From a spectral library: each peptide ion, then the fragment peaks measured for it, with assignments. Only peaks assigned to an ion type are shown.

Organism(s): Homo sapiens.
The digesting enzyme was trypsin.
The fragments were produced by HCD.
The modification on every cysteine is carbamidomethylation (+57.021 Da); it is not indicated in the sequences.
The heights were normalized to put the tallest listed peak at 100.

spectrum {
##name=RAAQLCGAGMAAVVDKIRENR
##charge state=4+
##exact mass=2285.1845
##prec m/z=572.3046
101.07 | 39% [imm Q],
102.06 | 22% [imm E],
104.05 | 24% [imm M],
129.07 | 17% [GA internal],
133.04 | 58% [imm C(cam)],
143.12 | 37% [AV-28 internal],
171.11 | 16% [AV internal],
175.12 | 45% [y1],
214.12 | 16% [b4^2],
242.15 | 15% [QL internal],
244.09 | 12% [EN internal],
289.16 | 33% [y2],
299.18 | 12% [b3],
408.25 | 49% [y6^2],
427.24 | 100% [b4],
512.33 | 32% [a5],
540.33 | 50% [b5],
564.83 | 24% [y9^2],
600.35 | 49% [y10^2],
627.36 | 18% [y11-17^2],
635.86 | 77% [y11^2],
700.36 | 13% [b6],
701.38 | 23% [y12^2],
721.39 | 12% [y13-17^2],
729.89 | 78% [y13^2],
757.37 | 50% [b7],
765.41 | 15% [y14^2],
785.41 | 17% [y15-17^2],
793.92 | 54% [y15^2],
794.43 | 58% [y15^2 isotope],
815.49 | 12% [y6],
873.94 | 15% [y16^2],
874.44 | 19% [y16^2 isotope],
885.44 | 40% [b9]
}
Match probability: 99%

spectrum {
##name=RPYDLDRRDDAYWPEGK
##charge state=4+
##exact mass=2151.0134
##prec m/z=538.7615
159.09 | 48% [imm W],
186.12 | 22% [y2-18],
187.11 | 10% [y2-17],
199.11 | 8% [PE-28 internal],
204.13 | 100% [y2],
227.10 | 22% [PE internal],
272.14 | 11% [DR internal],
284.12 | 18% [PEG internal],
315.17 | 9% [y3-18],
396.54 | 16% [b9^3],
412.22 | 9% [y4-18],
430.23 | 63% [y4],
434.88 | 97% [b10^3],
464.89 | 24% [y11^3],
512.91 | 24% [b12^3],
515.22 | 10% [b4-17],
532.25 | 98% [b4],
540.93 | 36% [y13^3],
574.94 | 41% [b13^3],
594.30 | 7% [b9^2],
607.29 | 10% [b14^3],
616.31 | 13% [y5],
643.30 | 12% [b10-17^2],
650.30 | 41% [b15^3],
669.31 | 13% [b16^3],
669.64 | 18% [b16^3 isotope],
678.81 | 12% [b11-17^2],
759.86 | 7% [b12-18^2],
760.36 | 82% [b6],
768.87 | 22% [b12^2],
850.41 | 30% [y7],
853.39 | 16% [b13-17^2],
861.90 | 17% [b13^2]
}
Match probability: 99%

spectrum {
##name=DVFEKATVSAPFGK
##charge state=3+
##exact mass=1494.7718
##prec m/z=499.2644
102.06 | 9% [imm E],
120.08 | 75% [imm F],
129.10 | 76% [y1-18],
130.09 | 9% [y1-17],
147.11 | 13% [y1],
186.12 | 6% [y2-18],
187.11 | 100% [a2],
204.13 | 20% [y2],
215.10 | 11% [b2],
302.15 | 6% [PFG internal],
329.18 | 5% [EKA internal],
351.20 | 9% [y3],
430.25 | 6% [y4-18],
448.26 | 44% [y4],
476.25 | 6% [FEKA internal],
519.30 | 6% [y5],
606.33 | 15% [y6],
806.44 | 8% [y8],
877.48 | 9% [y9]
}
Match probability: 99%